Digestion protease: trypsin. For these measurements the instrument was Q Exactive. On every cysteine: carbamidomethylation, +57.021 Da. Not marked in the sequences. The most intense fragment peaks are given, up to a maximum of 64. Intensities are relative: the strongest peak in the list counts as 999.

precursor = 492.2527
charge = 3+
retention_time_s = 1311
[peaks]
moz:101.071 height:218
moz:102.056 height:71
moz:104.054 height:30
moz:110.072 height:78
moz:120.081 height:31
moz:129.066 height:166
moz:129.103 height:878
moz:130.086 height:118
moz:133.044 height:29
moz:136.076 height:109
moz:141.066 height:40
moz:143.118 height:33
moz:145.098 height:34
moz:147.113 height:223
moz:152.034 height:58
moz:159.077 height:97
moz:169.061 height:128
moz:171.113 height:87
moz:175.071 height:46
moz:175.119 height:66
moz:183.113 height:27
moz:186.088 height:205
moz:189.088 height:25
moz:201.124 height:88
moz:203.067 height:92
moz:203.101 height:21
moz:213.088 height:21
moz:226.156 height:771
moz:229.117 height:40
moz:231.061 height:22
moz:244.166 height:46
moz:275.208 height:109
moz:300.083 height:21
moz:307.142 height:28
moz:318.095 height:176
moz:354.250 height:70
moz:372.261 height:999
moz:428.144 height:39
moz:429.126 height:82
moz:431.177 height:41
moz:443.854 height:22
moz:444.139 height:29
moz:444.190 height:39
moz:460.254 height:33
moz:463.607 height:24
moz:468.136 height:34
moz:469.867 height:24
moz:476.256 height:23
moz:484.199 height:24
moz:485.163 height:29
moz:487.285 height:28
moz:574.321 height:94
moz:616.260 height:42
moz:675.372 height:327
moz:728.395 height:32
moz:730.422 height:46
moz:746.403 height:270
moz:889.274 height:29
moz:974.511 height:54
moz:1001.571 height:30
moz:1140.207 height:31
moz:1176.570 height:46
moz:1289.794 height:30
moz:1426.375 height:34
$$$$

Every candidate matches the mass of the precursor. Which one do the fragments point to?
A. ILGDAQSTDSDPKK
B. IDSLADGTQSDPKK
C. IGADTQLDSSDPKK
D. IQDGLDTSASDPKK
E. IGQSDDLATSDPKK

E - IGQSDDLATSDPKK. Series b and y, matched ions: 5 for A, 6 for B, 6 for C, 5 for D and 11 for E.

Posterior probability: 99%
Assignments: {"101.071": "Q immonium", "129.103": "y1-H2O", "130.086": "y1-NH3", "143.118": "a2", "147.113": "y1", "171.113": "b2", "275.208": "y2", "300.083": "int(SDD-H2O)", "318.095": "int(SDD)", "354.250": "y3-H2O", "372.261": "y3", "431.177": "int(SDDL)", "484.199": "b5-NH3", "487.285": "y4", "574.321": "y5", "616.260": "b6", "675.372": "y6", "728.395": "y7-H2O", "746.403": "y7", "974.511": "y9", "1176.570": "y11"}